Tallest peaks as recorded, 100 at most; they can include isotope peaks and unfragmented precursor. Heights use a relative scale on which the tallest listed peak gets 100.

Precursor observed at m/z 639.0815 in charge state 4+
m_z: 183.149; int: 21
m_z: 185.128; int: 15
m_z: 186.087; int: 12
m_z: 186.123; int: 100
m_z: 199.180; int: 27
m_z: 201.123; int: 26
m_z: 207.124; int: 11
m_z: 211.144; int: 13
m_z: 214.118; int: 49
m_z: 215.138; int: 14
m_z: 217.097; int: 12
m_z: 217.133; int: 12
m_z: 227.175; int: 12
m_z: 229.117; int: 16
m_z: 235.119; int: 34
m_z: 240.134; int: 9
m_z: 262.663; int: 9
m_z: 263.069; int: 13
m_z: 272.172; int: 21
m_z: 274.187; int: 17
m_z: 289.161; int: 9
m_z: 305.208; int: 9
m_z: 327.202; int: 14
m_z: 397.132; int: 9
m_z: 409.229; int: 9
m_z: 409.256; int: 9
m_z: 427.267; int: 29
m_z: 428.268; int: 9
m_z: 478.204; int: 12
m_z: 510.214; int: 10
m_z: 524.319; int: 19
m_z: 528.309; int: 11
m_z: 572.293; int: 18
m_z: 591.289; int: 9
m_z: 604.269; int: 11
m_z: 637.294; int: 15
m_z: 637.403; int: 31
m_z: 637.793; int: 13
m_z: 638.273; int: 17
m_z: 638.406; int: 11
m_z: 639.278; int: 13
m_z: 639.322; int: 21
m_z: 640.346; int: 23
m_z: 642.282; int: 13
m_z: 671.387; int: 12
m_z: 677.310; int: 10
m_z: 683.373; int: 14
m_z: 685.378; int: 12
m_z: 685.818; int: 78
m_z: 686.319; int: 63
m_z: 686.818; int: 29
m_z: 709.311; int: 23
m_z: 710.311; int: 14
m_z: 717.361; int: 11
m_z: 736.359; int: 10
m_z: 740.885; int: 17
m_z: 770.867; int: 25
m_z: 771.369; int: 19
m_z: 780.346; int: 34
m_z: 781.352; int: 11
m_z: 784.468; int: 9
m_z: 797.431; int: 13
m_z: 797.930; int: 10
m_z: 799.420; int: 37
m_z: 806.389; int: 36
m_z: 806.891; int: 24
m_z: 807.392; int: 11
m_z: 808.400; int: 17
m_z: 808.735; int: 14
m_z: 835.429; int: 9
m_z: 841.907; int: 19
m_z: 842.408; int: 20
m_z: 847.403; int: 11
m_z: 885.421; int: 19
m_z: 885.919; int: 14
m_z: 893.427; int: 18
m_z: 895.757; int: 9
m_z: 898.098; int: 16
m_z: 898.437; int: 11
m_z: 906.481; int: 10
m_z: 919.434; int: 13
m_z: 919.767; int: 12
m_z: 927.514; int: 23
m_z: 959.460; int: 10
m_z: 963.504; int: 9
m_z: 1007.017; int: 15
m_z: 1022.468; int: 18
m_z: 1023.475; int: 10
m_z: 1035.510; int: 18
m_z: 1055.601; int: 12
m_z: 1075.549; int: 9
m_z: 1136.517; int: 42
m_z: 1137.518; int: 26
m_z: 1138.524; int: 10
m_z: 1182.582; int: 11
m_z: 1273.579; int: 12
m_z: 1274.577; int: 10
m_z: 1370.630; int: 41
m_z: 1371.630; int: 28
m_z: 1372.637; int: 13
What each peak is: 397.13 y2, 510.21 y3, 709.31 y5, 780.35 y6, 893.43 y7, 1022.47 y8, 1136.52 y9, 1273.58 y10, 637.29 y10++, 1370.63 y11, 685.82 y11++, 770.87 y13++, 806.39 y14++, 841.91 y15++, 885.42 y16++, 186.09 b2, 427.27 b4, 524.32 b5, 262.66 b5++, 637.40 b6, 784.47 b7, 677.31 y11-NH3++, 409.26 b4-H2O, 478.20 internal PHNE, 591.29 internal PHNEI, 428.27 b4 13C, 637.79 y10++ 13C, 638.41 b6 13C, 686.32 y11++ 13C, 686.82 y11++ 13C2, 710.31 y5 13C, 771.37 y13++ 13C, 781.35 y6 13C, 806.89 y14++ 13C, 807.39 y14++ 13C2, 842.41 y15++ 13C, 885.92 y16++ 13C, 1023.48 y8 13C, 1137.52 y9 13C, 1138.52 y9 13C2, 1274.58 y10 13C, 1371.63 y11 13C, 1372.64 y11 13C2
Sequence: GQKIPIFSAAGLPHNEIAAQIC[Cysteinyl]R [highly likely]
Theoretical neutral mass: 2552.2992 Da
Matched intensity: 48%
Backbone bonds with an ion: 17 of 22
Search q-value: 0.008
Residues whose order the peaks leave open: G1-Q2, K3-I4, G11-L12, A19-Q20, C22-R23

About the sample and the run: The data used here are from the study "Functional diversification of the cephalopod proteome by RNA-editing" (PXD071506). Species listed for the study: Homo sapiens and Doryteuthis pealeii. Cleavage enzyme: trypsin. Fragment spectra were generated by HCD and measured on Orbitrap Exploris 480.